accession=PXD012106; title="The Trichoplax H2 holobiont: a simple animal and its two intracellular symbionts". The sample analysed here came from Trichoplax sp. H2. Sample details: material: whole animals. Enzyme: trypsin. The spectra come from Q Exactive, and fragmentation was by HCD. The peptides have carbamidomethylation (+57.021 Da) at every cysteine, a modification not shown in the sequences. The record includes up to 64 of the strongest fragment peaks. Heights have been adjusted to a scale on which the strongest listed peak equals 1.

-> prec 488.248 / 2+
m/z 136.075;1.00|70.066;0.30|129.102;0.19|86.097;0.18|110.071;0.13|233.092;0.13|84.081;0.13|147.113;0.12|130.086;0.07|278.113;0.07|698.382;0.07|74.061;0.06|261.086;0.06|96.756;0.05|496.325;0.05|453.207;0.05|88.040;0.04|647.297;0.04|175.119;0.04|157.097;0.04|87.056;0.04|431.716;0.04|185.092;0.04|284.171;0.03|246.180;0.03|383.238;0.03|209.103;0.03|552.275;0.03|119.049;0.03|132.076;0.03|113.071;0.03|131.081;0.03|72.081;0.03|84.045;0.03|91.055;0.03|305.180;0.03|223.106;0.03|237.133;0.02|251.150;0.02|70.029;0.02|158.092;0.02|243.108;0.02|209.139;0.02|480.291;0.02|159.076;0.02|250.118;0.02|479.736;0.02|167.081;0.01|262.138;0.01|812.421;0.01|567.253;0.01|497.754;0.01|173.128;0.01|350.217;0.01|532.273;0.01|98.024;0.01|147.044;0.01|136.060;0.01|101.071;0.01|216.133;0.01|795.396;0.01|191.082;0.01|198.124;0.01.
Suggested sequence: YNSDLHVK (prob. 99%)
PTMs: none; Calculated monoisotopic mass: 974.4821 Da; Protein match: B30.2/SPRY domain-containing protein (TRIADDRAFT_61890, B3SC93); Protein positions: 293-300; Measured neutral mass: 974.481 Da
Marked peaks:
m/z 136.075;1.00 = Imm-Y|70.066;0.30 = unassigned|129.102;0.19 = y1-H2O|86.097;0.18 = Imm-L/I|110.071;0.13 = Imm-H|233.092;0.13 = unassigned|84.081;0.13 = Imm-K-NH3|147.113;0.12 = y1|130.086;0.07 = y1-NH3|278.113;0.07 = b2|698.382;0.07 = y6|74.061;0.06 = unassigned|261.086;0.06 = b2-NH3|96.756;0.05 = unassigned|496.325;0.05 = y4|453.207;0.05 = int(SDLH)|88.040;0.04 = Imm-D|647.297;0.04 = unassigned|175.119;0.04 = unassigned|157.097;0.04 = unassigned|87.056;0.04 = Imm-N|431.716;0.04 = unassigned|185.092;0.04 = unassigned|284.171;0.03 = unassigned|246.180;0.03 = y2|383.238;0.03 = y3|209.103;0.03 = unassigned|552.275;0.03 = unassigned|119.049;0.03 = unassigned|132.076;0.03 = unassigned|113.071;0.03 = unassigned|131.081;0.03 = unassigned|72.081;0.03 = Imm-V|84.045;0.03 = unassigned|91.055;0.03 = unassigned|305.180;0.03 = unassigned|223.106;0.03 = unassigned|237.133;0.02 = int(HV)|251.150;0.02 = int(LH)|70.029;0.02 = unassigned|158.092;0.02 = unassigned|243.108;0.02 = unassigned|209.139;0.02 = int(HV-CO)|480.291;0.02 = unassigned|159.076;0.02 = unassigned|250.118;0.02 = a2|479.736;0.02 = precursor-NH3 2+|167.081;0.01 = unassigned|262.138;0.01 = unassigned|812.421;0.01 = y7|567.253;0.01 = unassigned|497.754;0.01 = unassigned|173.128;0.01 = unassigned|350.217;0.01 = int(LHV)|532.273;0.01 = unassigned|98.024;0.01 = unassigned|147.044;0.01 = unassigned|136.060;0.01 = unassigned|101.071;0.01 = unassigned|216.133;0.01 = unassigned|795.396;0.01 = y7-NH3|191.082;0.01 = unassigned|198.124;0.01 = unassigned.